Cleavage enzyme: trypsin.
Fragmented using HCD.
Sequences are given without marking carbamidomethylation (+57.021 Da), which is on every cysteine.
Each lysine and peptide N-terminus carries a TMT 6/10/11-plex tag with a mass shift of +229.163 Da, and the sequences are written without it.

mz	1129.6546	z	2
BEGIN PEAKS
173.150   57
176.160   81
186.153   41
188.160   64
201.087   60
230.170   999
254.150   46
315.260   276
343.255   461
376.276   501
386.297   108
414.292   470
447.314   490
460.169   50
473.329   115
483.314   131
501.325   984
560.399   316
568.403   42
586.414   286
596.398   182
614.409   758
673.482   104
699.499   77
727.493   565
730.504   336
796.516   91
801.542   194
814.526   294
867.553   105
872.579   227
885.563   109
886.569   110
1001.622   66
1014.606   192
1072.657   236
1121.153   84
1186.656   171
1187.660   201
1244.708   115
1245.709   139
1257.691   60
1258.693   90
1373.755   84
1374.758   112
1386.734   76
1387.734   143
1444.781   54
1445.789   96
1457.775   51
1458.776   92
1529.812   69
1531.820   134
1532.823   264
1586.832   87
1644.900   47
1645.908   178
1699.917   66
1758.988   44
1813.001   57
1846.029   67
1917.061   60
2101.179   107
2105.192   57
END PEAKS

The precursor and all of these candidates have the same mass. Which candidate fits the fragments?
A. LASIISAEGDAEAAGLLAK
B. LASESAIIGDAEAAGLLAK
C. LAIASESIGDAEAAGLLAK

Option A, LASIISAEGDAEAAGLLAK. Matched b and y ion counts: 26 for A, 19 for B and 18 for C.

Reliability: very high, 99%
Labelled peaks:
int AE 201.087
tag ion 230.170
a(1) 315.260
b(1) 343.255
y(1) 376.276
a(2) 386.297
b(2) 414.292
y(2) 447.314
a(3) 473.329
b(3)-H2O 483.314
b(3) 501.325
y(3) 560.399
a(4) 586.414
b(4)-H2O 596.398
b(4) 614.409
y(4) 673.482
a(5) 699.499
b(5) 727.493
y(5) 730.504
b(6)-H2O 796.516
y(6) 801.542
b(6) 814.526
b(7)-H2O 867.553
y(7) 872.579
b(7) 885.563
b(7) iso1 886.569
y(8) 1001.622
b(8) 1014.606
y(9) 1072.657
parent-NH3^2 1121.153
b(10) 1186.656
b(10) iso1 1187.660
y(11) 1244.708
y(11) iso1 1245.709
b(11) 1257.691
b(11) iso1 1258.693
y(12) 1373.755
y(12) iso1 1374.758
b(12) 1386.734
y(13) 1444.781
b(13) 1457.775
y(14) 1531.820
y(15) 1644.900